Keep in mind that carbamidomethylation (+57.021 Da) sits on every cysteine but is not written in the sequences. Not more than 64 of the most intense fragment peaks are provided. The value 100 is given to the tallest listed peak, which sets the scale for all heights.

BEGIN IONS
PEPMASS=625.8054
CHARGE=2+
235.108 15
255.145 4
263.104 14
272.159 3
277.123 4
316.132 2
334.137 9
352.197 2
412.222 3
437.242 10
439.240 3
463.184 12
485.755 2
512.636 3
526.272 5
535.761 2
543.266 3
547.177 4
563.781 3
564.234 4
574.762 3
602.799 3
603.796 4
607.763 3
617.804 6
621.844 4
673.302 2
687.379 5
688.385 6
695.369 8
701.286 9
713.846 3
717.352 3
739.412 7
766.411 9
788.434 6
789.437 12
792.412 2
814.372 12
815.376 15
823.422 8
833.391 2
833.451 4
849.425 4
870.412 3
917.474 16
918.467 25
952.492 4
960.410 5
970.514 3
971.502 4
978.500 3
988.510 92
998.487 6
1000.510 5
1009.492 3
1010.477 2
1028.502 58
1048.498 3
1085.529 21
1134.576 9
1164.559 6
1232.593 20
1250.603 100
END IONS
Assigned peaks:
437.24 y3
687.38 y5
788.43 y6
917.47 y7
988.51 y8
263.10 b2
334.14 b3
463.18 b4
564.23 b5
701.29 b6
814.37 b7
1028.50 b8
1085.53 b9
543.27 b9^2
970.51 y8-H2O
971.50 y8-NH3
485.76 y8-H2O^2
316.13 b3-H2O
1010.48 b8-H2O
235.11 a2
1000.51 a8
1250.60 precursor
272.16 int(K(+86.04)G)
352.20 int(THI)
Candidates, best first:
1) DFAETHIK(+86.04)GF, 90%
Modifications: hydroxyisobutyrylation on K8; Molecular formula: C58H83N13O18; Calculated mass: 1249.5979 Da; Precursor error: -1.3 ppm; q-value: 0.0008; From protein: Leucine-rich PPR motif-containing protein, mitochondrial (Lrpprc, Q6PB66); Specificity: one end was not made by the enzyme; Order not fixed by the main ion series: D1-F2

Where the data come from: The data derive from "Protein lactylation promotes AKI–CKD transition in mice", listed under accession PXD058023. The sample was sourced from Mus musculus. Experimental condition: material: kidney. enzyme=trypsin. Instrument | timsTOF Pro. Charge deconvolution was applied to those fragments whose charge was readable.